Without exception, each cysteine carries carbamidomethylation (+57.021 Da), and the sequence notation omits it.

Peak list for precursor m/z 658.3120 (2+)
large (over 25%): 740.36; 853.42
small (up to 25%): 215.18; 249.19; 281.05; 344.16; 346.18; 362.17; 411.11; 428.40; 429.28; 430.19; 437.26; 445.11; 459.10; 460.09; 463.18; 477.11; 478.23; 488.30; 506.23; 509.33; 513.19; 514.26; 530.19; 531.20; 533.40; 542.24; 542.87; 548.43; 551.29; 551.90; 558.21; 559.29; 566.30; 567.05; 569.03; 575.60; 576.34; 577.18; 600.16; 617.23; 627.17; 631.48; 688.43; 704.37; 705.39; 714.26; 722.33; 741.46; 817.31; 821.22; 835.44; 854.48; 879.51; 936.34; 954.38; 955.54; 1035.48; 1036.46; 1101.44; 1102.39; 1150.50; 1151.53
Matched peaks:
281.05 → y2 +DF
437.26 → y3 +R
566.30 → y4 +E
740.36 → y6 +SS
853.42 → y7 +L
954.38 → y8 +T
1101.44 → y9 +F
551.29 → y9++
215.18 → b2 +VD
362.17 → b3 +F
463.18 → b4 +T
576.34 → b5 +L
879.51 → b8 +SSE
1035.48 → b9 +R
1150.50 → b10 +D
835.44 → y7-H2O
936.34 → y8-H2O
542.24 → y9-H2O++
344.16 → b3-H2O
445.11 → b4-H2O
558.21 → b5-H2O
559.29 → b5-H2O 13C
577.18 → b5 13C
741.46 → y6 13C
854.48 → y7 13C
955.54 → y8 13C
1036.46 → b9 13C
1102.39 → y9 13C
1151.53 → b10 13C
Candidates, best first:
- VDFTLSSERDF, 99%
Error: +0.2 ppm
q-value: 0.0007
Neutral mass: 1314.609 Da
Specificity: one end was not made by the enzyme
Stretches of unproven order: V1-D2

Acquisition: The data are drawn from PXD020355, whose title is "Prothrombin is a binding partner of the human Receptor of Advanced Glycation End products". The sample material stems from Homo sapiens. For digestion, trypsin was used. The spectra come from LTQ Orbitrap, and fragmentation was by CID. The fragment scans are low resolution (about ±0.5 m/z).